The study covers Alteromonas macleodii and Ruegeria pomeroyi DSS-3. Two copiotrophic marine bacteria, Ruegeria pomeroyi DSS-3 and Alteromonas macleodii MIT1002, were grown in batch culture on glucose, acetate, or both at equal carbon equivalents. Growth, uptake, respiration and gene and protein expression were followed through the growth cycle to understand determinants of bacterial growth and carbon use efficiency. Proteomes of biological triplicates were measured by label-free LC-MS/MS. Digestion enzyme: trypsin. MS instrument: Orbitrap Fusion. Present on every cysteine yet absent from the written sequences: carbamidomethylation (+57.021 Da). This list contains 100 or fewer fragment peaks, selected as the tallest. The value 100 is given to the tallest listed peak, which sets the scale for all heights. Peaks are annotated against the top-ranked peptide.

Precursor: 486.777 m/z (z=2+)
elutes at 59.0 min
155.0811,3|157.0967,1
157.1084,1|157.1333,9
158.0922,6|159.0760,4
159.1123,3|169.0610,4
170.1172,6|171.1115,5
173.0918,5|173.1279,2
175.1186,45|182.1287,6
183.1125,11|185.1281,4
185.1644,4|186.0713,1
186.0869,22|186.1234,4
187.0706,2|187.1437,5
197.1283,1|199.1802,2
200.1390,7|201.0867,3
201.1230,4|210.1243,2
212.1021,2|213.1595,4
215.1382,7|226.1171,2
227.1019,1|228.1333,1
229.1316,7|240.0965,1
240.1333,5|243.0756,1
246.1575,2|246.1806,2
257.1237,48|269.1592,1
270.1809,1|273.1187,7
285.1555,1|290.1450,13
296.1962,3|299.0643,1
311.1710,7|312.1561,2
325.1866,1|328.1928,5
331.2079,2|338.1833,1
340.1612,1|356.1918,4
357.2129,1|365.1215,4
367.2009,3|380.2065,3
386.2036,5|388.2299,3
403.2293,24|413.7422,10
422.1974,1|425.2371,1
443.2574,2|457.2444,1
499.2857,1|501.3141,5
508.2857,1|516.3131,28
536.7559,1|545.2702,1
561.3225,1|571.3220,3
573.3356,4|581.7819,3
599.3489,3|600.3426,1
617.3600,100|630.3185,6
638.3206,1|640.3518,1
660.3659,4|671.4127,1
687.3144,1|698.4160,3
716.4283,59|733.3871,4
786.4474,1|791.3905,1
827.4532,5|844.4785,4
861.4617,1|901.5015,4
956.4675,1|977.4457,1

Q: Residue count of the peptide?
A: 9 amino acid residues.

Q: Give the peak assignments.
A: y(1) 175.1186 | y(2) 290.1450 | y(3) 403.2293 | y(4) 516.3131 | y(5) 617.3600 | y(6) 716.4283 | y(7) 844.4785 | y(8) 901.5015 | b(3) 257.1237 | b(4) 356.1918 | b(5) 457.2444 | y(1)-H2O 157.1084 | y(1)-NH3 158.0922 | y(2)-NH3 273.1187 | y(3)-NH3 386.2036 | y(4)-NH3 499.2857 | y(5)-H2O 599.3489 | y(6)-H2O 698.4160 | y(7)-NH3 827.4532 | y(7)-H2O^2+ 413.7422 | b(3)-NH3 240.0965 | b(4)-H2O 338.1833 | a(3) 229.1316 | internal VT-CO 173.1279 | internal VT-H2O 183.1125 | internal GQ 186.0869 | internal TL-CO 187.1437 | internal TL-H2O 197.1283 | internal QV-CO 200.1390 | internal VT 201.1230 | internal TL 215.1382 | internal QV 228.1333 | internal GQV 285.1555

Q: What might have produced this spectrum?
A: AGQVTLIDR
Certainty: fairly confident, 85%
Alternatives: GAQVTILDR - doubtful, 10%

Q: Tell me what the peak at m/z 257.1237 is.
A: The identity of the m/z 257.1237 peak is b(3): the first 3 residues (AGQ), charge 1+.

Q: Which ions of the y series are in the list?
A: y1, y2, y3, y4, y5, y6, y7 and y8.